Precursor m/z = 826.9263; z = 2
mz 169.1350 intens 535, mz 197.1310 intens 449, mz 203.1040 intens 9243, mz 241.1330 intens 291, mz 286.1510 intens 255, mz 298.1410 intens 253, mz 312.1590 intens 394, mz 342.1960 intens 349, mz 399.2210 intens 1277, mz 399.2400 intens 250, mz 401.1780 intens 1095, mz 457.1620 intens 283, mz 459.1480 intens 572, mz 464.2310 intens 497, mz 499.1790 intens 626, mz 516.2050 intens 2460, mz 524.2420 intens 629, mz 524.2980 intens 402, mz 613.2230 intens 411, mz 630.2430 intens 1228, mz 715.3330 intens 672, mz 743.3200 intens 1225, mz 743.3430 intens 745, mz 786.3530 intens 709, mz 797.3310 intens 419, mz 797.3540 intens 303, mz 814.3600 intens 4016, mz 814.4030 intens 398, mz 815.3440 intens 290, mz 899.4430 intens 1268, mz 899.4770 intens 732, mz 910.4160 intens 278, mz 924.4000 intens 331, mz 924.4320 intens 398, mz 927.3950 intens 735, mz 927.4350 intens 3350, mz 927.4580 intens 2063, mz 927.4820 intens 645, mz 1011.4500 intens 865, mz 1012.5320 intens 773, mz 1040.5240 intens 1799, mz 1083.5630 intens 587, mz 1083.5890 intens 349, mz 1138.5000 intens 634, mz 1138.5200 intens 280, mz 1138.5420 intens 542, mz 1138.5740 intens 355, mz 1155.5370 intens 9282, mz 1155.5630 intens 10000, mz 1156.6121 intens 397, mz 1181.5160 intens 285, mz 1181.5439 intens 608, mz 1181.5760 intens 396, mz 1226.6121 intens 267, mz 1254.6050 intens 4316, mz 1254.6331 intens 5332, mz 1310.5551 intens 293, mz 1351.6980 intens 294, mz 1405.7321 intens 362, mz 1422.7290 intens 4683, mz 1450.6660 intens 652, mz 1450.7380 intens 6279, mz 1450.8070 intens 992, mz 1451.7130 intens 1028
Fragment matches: {"y2": 203.1040, "y4": 399.2210, "b2": 286.1510, "b3": 401.1780, "b4": 516.2050, "b5": 630.2430, "b6": 743.3430, "b7": 814.3600, "b8": 927.4580, "b8 2+": 464.2310, "b9": 1040.5240, "b10": 1155.5630, "b11": 1254.6331, "b12": 1351.6980, "b13": 1450.7380, "b4-NH3": 499.1790, "b5-NH3": 613.2230, "b7-NH3": 797.3310, "b8-NH3": 910.4160, "b10-NH3": 1138.5420, "a6": 715.3330}
Candidates:
1. REDDNIAIIDVPVPS (99%)
PTMs: none | Error: -2.2 ppm | Matched intensity: 54% | Source protein: Integral membrane protein 2A (ITM2A, O43736) | Protein's organism: Homo sapiens

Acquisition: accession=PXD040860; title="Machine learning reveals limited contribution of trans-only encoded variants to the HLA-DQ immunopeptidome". Organism: Homo sapiens. Measurement was carried out with no protease digestion. Measurements were performed with TripleTOF 5600 as the instrument.